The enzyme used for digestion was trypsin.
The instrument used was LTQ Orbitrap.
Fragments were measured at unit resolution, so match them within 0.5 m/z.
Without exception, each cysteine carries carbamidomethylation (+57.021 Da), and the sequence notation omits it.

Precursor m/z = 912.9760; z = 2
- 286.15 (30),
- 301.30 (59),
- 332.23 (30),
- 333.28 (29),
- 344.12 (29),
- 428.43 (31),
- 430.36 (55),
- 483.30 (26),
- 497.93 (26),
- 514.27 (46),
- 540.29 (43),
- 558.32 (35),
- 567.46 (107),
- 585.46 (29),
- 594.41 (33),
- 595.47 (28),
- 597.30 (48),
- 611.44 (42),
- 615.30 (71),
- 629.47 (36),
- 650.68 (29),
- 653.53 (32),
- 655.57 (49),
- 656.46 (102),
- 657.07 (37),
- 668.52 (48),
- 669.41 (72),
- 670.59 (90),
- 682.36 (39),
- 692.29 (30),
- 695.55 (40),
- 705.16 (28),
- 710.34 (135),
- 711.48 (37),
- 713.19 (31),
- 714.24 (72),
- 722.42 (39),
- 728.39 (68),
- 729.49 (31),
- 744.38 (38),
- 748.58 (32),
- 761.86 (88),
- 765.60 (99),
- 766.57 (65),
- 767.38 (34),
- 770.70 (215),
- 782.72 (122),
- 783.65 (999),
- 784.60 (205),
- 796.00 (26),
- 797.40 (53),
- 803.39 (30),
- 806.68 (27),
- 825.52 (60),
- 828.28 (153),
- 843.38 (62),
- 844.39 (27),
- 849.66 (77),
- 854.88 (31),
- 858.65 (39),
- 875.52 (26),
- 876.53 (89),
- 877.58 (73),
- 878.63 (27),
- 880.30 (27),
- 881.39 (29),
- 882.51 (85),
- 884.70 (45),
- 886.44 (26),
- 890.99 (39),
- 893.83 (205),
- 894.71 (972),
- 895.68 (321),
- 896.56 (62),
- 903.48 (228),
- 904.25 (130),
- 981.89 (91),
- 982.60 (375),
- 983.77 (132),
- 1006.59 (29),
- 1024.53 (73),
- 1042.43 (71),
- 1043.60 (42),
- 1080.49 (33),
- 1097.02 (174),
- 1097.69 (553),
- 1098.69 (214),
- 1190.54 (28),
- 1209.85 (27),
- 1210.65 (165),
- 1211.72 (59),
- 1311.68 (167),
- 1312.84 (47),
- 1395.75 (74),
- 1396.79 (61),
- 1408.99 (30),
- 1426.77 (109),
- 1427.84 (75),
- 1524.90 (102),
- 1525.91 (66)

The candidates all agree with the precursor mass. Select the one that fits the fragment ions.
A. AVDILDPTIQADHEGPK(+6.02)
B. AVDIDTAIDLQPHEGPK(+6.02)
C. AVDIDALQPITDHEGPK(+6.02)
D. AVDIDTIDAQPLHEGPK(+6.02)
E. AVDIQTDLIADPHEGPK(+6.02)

D
How many b and y ions match? 9 for A, 13 for B, 11 for C, 18 for D and 9 for E.

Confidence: 99%
Explained peaks:
286.15 b(3)
514.27 b(5)
597.30 b(6)-18
615.30 b(6)
656.46 y(12)^2
668.52 y(6)-18
669.41 y(6)-17
710.34 b(7)-18
711.48 b(7)-18+i
728.39 b(7)
729.49 b(7)+i
765.60 y(7)-18
770.70 y(14)^2
783.65 y(7)
784.60 y(7)+i
825.52 b(8)-18
828.28 y(15)^2 or b(16)-18^2
843.38 b(8)
844.39 b(8)+i
982.60 y(9)
983.77 y(9)+i
1024.53 b(10)-18
1042.43 b(10)
1043.60 b(10)+i
1097.69 y(10)
1098.69 y(10)+i
1210.65 y(11)
1211.72 y(11)+i
1311.68 y(12)
1312.84 y(12)+i
1426.77 y(13)
1427.84 y(13)+i